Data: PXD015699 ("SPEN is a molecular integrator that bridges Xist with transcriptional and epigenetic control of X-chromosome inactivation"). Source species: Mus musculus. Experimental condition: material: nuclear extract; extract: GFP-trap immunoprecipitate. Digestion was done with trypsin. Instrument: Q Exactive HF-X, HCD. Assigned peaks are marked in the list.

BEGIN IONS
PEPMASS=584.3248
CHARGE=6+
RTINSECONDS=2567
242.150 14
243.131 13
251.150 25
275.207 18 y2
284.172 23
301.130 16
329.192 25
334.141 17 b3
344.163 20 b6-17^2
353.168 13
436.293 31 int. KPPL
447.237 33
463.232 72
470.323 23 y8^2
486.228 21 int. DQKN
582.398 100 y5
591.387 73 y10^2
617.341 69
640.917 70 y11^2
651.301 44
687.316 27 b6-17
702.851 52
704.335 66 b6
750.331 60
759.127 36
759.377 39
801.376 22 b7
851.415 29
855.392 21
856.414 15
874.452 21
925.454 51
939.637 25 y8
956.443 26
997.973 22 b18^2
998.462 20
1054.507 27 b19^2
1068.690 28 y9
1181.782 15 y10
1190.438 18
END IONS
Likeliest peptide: FADQKNPPNQSSNERPPSLLVIETKKPPLKK - 0.90
Modifications: none
Mass error: -2.8 ppm
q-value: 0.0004
Taxon: Mus musculus
Residues the ladder does not order: F1-D3, Q4-N6, P8-S18, T24-K26, P27-L29